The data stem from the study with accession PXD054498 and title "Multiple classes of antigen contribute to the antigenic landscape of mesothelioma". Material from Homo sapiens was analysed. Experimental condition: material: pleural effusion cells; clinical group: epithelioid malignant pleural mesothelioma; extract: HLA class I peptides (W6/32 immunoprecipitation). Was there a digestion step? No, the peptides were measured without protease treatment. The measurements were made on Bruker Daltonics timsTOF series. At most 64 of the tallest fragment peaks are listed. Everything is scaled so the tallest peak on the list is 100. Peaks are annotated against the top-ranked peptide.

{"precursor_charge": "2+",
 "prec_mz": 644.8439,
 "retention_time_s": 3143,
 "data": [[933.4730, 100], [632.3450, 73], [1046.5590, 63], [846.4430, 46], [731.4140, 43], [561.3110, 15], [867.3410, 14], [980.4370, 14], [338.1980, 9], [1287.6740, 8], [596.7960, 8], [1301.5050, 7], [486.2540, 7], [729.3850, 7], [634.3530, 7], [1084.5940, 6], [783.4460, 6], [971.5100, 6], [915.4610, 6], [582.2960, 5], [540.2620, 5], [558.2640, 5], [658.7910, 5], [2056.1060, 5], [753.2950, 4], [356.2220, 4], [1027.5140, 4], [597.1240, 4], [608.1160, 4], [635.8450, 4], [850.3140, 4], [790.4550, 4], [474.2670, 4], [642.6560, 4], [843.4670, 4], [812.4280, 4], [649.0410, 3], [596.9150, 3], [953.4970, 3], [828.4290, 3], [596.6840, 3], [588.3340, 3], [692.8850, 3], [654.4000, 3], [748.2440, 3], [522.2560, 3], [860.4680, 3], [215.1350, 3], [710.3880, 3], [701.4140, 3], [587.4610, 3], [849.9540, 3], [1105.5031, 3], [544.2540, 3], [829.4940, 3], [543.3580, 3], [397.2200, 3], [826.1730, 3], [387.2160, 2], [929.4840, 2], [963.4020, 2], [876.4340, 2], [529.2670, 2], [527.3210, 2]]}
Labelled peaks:
ion	m/z
y4	561.31
y5	632.35
y6	731.41
y7	846.44
y8	933.47
y9	1046.56
b9	971.51
b9 2+	486.25
b10	1084.59
y7-H2O	828.43
y8-H2O	915.46
b5-H2O	540.26
b9-H2O	953.50
a2	215.14
parent-H2O 2+	635.85
Sequence: EILSDVASRLW - near certain, 99%
Formula: C58H93N15O18 | Calculated monoisotopic mass: 1287.6823 Da | Mass error: -7.0 ppm | Bond coverage: 8 of 10 | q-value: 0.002 | Protein: Cysteine protease ATG4B (ATG4B, Q9Y4P1) | Precursor neutral mass: 1287.673 Da | Residues whose order the peaks leave open: E1-I2, S8-R9